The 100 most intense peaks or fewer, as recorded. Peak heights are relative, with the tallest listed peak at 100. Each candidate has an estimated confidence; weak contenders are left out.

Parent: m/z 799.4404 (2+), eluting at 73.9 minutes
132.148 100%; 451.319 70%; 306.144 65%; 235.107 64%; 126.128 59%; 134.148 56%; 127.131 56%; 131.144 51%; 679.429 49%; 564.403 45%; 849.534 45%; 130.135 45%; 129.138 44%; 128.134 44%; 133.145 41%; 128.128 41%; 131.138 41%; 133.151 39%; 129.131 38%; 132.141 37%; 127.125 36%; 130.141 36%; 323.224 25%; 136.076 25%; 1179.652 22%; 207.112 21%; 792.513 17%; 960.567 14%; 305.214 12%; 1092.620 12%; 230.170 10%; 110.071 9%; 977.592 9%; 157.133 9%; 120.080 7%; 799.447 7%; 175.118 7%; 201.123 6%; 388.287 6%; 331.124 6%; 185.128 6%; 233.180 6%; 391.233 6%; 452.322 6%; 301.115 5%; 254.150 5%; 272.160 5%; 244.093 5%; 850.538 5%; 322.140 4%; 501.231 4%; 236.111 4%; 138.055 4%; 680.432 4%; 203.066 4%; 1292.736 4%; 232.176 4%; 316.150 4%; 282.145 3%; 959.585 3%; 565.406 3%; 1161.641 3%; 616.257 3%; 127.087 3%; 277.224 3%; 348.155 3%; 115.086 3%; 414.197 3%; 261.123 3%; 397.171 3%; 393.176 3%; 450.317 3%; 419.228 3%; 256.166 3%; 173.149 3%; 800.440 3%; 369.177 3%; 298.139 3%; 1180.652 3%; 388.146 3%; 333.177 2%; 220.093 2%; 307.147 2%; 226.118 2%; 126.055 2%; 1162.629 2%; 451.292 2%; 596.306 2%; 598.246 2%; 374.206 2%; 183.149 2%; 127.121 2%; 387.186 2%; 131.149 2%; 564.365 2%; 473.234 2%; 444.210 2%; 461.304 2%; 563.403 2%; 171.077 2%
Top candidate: YAALSDQGLDIK[+304.2071] [high, 99%]
Molecular formula: C65[13C]7H117N15[15N]2O23; Precursor error: -1.3 ppm; Share of listed intensity explained: 89%; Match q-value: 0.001; Protein match: Palladin (PALLD, Q8WX93); Location: 1348-1359; Protein's organism: Homo sapiens; Neutral mass: 1596.866 Da; Order not shown by the fragments: Y1-A2
Identified fragments:
451.319 y1
564.403 y2
679.429 y3
792.513 y4
849.534 y5
977.592 y6
1092.620 y7
1179.652 y8
1292.736 y9
235.107 b2
306.144 b3
419.228 b4
959.585 y6-18
960.567 y6-17
1161.641 y8-18
1162.629 y8-17
207.112 a2
391.233 a4
157.133 int AL-28
185.128 int AL
201.123 int LS
203.066 int SD
244.093 int DQ
254.150 int ALS-18
256.166 int AAL
272.160 int ALS
298.139 int LSD-18
301.115 int DQG
316.150 int LSD
331.124 int SDQ
387.186 int ALSD
388.146 int SDQG
414.197 int DQGL
444.210 int LSDQ
136.076 immonium Y
305.214 intact tag
126.128 reporter ion
127.121 reporter ion
127.125 reporter ion
127.131 reporter ion
128.128 reporter ion
128.134 reporter ion
129.131 reporter ion
129.138 reporter ion
130.135 reporter ion
130.141 reporter ion
131.138 reporter ion
131.144 reporter ion
131.149 reporter ion
132.141 reporter ion
132.148 reporter ion
133.145 reporter ion
133.151 reporter ion
134.148 reporter ion
236.111 b2 M+1
307.147 b3 M+1
452.322 y1 M+1
565.406 y2 M+1
680.432 y3 M+1
850.538 y5 M+1
1180.652 y8 M+1

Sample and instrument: Sample origin: Homo sapiens. The digest was prepared with trypsin. Spectra from Orbitrap Exploris 480, fragmentation method HCD.